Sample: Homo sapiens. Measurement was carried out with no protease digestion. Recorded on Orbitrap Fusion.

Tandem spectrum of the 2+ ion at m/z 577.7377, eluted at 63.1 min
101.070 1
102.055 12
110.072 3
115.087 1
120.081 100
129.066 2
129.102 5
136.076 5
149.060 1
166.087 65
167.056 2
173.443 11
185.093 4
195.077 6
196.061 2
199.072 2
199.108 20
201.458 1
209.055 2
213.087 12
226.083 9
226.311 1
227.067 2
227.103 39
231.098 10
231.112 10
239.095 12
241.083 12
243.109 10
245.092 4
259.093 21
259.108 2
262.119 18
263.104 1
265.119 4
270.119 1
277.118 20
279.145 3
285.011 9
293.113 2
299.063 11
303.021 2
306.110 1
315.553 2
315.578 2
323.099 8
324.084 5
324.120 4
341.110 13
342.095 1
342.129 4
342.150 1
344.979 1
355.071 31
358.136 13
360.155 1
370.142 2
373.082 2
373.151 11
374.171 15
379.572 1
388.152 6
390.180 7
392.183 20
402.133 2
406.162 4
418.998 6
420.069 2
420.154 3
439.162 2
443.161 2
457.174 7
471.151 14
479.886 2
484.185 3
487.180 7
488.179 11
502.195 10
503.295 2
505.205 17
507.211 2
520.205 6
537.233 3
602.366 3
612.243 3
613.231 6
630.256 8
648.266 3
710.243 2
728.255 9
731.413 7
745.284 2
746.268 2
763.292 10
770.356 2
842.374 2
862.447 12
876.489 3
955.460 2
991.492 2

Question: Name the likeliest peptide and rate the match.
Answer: EEFNQDPEF
Confidence: near certain, 99%

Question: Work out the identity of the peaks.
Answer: 101.07 is immonium Q, 102.06 is a1, 120.08 is immonium F, 166.09 is y1, 185.09 is internal-DP-28, 199.11 is internal-PE-28, 213.09 is internal-DP, 227.10 is internal-PE, 231.10 is a2, 241.08 is b2-18, 243.11 is internal-NQ, 259.09 is b2, 262.12 is internal-FN, 277.12 is y2-18, 324.12 is internal-DPE-18, 342.13 is internal-DPE, 358.14 is internal-NQD, 374.17 is y3-18, 388.15 is b3-18, 390.18 is internal-FNQ, 392.18 is y3, 406.16 is b3, 502.20 is b4-18, 505.21 is internal-FNQD, 507.21 is y4, 520.21 is b4, 630.26 is b5-18, 648.27 is b5, 745.28 is b6-18, 746.27 is b6-17, 763.29 is b6

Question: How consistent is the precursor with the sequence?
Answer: Calc. m/z 577.7355, error +3.9 ppm.

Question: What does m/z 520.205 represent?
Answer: The peak at m/z 520.205 is assigned to b4, which represents the first 4 residues (EEFN), charge 1+.

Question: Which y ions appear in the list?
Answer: y1, y3 and y4.

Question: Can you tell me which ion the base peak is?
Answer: At m/z 120.081: immonium F, corresponding to the immonium ion of phenylalanine.